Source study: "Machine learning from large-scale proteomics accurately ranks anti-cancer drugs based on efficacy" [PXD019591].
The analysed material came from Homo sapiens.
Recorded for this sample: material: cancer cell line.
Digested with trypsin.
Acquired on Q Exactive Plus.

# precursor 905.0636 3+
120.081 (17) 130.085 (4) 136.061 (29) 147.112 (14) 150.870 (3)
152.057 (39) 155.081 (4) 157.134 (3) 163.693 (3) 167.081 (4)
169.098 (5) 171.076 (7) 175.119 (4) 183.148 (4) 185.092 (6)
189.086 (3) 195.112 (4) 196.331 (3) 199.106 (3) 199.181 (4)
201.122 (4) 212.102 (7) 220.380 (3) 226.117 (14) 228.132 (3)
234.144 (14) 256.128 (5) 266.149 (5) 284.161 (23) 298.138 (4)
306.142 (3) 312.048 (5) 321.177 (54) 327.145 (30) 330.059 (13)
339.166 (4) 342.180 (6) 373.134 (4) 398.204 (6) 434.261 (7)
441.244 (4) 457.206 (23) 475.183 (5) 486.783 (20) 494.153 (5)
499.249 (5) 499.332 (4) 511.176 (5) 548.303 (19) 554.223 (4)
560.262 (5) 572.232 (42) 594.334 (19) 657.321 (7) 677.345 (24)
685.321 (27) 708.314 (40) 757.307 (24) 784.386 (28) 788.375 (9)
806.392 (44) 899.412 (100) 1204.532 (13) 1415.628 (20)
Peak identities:
| m/z | ion |
|---|---|
| 120.081 | immonium F |
| 130.085 | y1-NH3 |
| 147.112 | y1 |
| 171.076 | b2-H2O |
| 189.086 | b2 |
| 234.144 | y2 |
| 284.161 | b3-H2O |
| 321.177 | y3 |
| 342.180 | internal PPF |
| 373.134 | internal EEN |
| 434.261 | y4 |
| 457.206 | internal PPFD |
| 475.183 | internal PFDD |
| 548.303 | y5 |
| 572.232 | internal PPFDD |
| 677.345 | y6 |
| 685.321 | internal PPFDDI |
| 708.314 | y13-H3PO4 2+ |
| 757.307 | y13 2+ |
| 788.375 | y7-H2O |
| 806.392 | y7 |
| 1204.532 | y11-H3PO4 |
| 1415.628 | y13-H3PO4 |
Sequence: STLPPFDDIVDPNDS(+79.97)DVEENISSK
Chance of being right: 0.90
Runners-up: none
Modified residues: phosphorylation on S15 | Theoretical neutral mass: 2712.1691 Da | Bond coverage: 9 of 23 | Precursor neutral mass: 2712.169 Da | Residues whose order the peaks leave open: S1-T2, L3-D11, P12-V17